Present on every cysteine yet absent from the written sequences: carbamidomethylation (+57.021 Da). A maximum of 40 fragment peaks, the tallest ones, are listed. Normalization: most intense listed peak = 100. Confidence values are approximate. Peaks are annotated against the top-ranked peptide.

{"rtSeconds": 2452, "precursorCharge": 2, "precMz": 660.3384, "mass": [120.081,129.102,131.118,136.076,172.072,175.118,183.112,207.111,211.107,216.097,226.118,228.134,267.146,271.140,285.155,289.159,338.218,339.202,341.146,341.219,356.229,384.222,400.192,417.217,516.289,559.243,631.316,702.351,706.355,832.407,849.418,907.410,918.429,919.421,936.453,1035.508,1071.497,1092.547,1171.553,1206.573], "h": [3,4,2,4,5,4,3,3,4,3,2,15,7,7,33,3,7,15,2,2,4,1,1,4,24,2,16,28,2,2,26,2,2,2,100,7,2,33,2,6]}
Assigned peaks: 175.118 [y1], 289.159 [y2], 417.217 [y3], 516.289 [y4], 631.316 [y5], 702.351 [y6], 849.418 [y7], 936.453 [y8], 1035.508 [y9], 1092.547 [y10], 1206.573 [y11], 228.134 [b2], 285.155 [b3], 384.222 [b4], 400.192 [y3-17], 918.429 [y8-18], 919.421 [y8-17], 211.107 [b2-17], 267.146 [b3-18], 356.229 [a4], 172.072 [internal NG], 271.140 [internal NGV], 120.081 [immonium F]
ID: INGVSFADVQNR
Assignment confidence: high, 99%
Modifications: none | Molecular formula: C56H90N18O19 | Theoretical neutral mass: 1318.6630 Da | Explained intensity: 85% | Bonds covered: 11 of 11 | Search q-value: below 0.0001 | Protein match: Bilirubin oxidase (SMACR_07604, A0A8S9A408) | Organism: Sordaria macrospora | Observed mass: 1318.662 Da | Order taken from the database: none

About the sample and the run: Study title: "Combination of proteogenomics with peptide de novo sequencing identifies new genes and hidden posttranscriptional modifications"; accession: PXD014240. Sample species: Sordaria macrospora. Sample details: strain: R19027 (wild type); genotype: wild type; genome: PRJNA391581; material: mycelium; time: 7 days; medium: BMM liquid medium; method: trypsin digestion, pH 8. Enzyme: trypsin.